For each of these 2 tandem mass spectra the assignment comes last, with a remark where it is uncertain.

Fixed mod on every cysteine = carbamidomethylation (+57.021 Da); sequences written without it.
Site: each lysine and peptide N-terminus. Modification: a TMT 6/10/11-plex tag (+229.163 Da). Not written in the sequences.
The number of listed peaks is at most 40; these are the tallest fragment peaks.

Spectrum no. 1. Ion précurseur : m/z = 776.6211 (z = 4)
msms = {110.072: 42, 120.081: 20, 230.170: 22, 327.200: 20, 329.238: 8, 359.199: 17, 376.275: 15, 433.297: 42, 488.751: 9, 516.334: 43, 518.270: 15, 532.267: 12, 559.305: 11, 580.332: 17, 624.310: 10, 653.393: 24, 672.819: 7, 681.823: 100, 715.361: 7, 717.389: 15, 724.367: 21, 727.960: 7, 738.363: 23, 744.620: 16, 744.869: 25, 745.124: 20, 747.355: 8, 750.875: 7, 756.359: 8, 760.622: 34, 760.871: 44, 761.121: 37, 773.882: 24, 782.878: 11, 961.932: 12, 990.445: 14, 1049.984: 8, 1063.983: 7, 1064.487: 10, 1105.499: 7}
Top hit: none found

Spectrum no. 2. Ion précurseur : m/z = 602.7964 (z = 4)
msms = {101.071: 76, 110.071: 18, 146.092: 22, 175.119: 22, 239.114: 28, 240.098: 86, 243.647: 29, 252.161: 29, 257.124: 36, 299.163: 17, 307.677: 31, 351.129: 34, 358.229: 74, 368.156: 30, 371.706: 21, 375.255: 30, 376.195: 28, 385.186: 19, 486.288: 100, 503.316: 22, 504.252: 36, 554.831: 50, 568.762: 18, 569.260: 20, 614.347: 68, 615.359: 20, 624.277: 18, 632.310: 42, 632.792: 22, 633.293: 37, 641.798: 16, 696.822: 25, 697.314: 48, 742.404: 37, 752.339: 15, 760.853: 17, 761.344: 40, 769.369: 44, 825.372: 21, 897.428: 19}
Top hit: QQQQQQQQ[Deamidated]QQQHQQSNR 0.30; else QQQQQQQQQQ[Deamidated]QHQQSNR 0.25; else QQQQQQQQQ[Deamidated]QQHQQSNR 0.15; else QQQQQQQQQQQHQQSNR as its M+1 isotope 0.15
Protein: GRB10-interacting GYF protein 2 (Gigyf2, Q6Y7W8); Organism: Mus musculus
Marked peaks under the best match:
b2+ 486.288
imm(Q) 101.071
b1+ 358.229
b3+ 614.347
y11-NH3++ 697.314
y6+ 769.369
y5+ 632.310
y12-NH3++ 761.344
b4+ 742.404
y4+ 504.252
internal QQ 257.124
y3+ 376.195
y11-H2O++ 696.822
y10-H2O++ 632.792
y1+ 175.119
y13-NH3++ 825.372
y9-NH3++ iso1 569.260
y7+ 897.428
y6++ 385.186
imm(H) 110.071
y9-NH3++ 568.762
y12-H2O++ 760.853
y10++ 641.798
y6-NH3+ 752.339

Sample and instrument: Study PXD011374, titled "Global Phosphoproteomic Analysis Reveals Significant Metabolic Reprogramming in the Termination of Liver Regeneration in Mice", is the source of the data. Source organism: Mus musculus. The sample: material: liver; extract: phosphopeptides (IMAC enrichment). enzyme=trypsin. These are HCD spectra acquired on Q Exactive Plus.